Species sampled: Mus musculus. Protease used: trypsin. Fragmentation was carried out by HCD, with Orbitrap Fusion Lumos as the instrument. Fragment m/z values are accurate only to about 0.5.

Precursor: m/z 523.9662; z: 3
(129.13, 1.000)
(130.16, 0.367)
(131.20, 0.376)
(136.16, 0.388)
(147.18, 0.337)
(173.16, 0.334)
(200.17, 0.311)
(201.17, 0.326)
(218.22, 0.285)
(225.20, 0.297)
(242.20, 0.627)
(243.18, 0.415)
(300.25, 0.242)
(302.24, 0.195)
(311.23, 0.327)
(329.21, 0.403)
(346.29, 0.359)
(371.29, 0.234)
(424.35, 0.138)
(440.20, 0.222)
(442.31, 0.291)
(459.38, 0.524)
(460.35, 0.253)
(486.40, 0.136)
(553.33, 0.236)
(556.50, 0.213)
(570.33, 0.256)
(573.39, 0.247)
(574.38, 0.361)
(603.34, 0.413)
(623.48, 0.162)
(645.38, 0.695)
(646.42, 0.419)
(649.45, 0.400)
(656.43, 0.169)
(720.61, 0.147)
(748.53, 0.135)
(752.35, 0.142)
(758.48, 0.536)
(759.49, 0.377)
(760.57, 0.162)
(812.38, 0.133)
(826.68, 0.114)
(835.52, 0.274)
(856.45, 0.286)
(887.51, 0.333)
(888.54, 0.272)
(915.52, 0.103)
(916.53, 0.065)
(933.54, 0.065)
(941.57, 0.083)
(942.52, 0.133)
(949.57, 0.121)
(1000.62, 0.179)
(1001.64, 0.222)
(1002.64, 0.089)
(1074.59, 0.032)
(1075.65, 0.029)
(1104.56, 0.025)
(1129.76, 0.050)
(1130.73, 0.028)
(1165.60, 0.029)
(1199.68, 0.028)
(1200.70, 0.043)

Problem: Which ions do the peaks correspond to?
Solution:
- y1-H2O, 129.13
- y1, 147.18
- y2-H2O, 200.17
- y2-NH3, 201.17
- y2, 218.22
- b2-NH3, 225.20
- b2, 242.20
- y3, 346.29
- b4-H2O, 424.35
- b4, 442.31
- y4, 459.38
- y13+++, 486.40
- b5-NH3, 553.33
- b5, 570.33
- y5, 574.38
- y6, 645.38
- y7, 758.48
- b7, 812.38
- y8, 887.51
- y9, 1000.62
- y11, 1199.68

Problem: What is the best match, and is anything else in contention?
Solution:
1. LQEAQLELADIKAK	0.99

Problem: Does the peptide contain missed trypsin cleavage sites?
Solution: The number of missed sites is 1: after K12.

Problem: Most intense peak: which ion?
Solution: The ion y1-H2O gives the peak at m/z 129.13; it corresponds to the last residue (K), charge 1+ after loss of water.

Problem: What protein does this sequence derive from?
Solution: Protein phosphatase 1 regulatory subunit 12B (Ppp1r12b, Q8BG95), residues 894 to 907.